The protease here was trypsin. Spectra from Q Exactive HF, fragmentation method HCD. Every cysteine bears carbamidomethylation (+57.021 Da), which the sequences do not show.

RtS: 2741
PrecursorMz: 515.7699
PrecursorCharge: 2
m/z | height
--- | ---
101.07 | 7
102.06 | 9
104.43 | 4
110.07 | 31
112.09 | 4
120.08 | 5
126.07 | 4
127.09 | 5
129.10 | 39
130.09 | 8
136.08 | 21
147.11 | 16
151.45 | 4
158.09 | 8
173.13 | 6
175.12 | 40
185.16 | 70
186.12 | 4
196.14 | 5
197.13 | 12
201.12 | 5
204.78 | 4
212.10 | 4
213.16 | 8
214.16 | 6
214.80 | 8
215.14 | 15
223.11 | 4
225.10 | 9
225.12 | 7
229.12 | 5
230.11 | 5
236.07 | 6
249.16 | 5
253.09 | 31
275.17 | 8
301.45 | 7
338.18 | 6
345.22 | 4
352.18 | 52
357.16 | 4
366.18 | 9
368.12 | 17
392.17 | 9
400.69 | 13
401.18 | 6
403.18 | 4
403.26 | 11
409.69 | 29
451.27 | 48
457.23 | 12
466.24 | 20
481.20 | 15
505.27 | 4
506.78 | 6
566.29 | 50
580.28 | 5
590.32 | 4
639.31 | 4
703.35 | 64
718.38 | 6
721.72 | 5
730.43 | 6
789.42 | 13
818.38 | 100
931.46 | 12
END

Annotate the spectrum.
y1	175.12
y2	338.18
y3	451.27
y4	566.29
y5	703.35
y5(2+)	352.18
y6	818.38
y6(2+)	409.69
y7	931.46
y7(2+)	466.24
b2	213.16
b5	580.28
y1-NH3	158.09
y6-H2O(2+)	400.69
y6-NH3(2+)	401.18
y7-H2O(2+)	457.23
a2	185.16
int ID-CO	201.12
int DH-CO	225.10
int ID	229.12
int DH	253.09
int IDH	366.18
int DHD	368.12
int IDHD	481.20
imm H	110.07
imm R-NH3	112.09
imm Y	136.08

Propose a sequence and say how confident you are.
VIDHDLYR
Assignment confidence: 99%
Lower-ranked matches: none

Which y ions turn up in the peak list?
y1, y2, y3, y4, y5, y6 and y7.

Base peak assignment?
The identity of the m/z 818.38 peak is y6: the last 6 residues (DHDLYR), charge 1+.

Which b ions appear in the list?
b2 and b5.

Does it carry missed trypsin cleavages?
None were missed.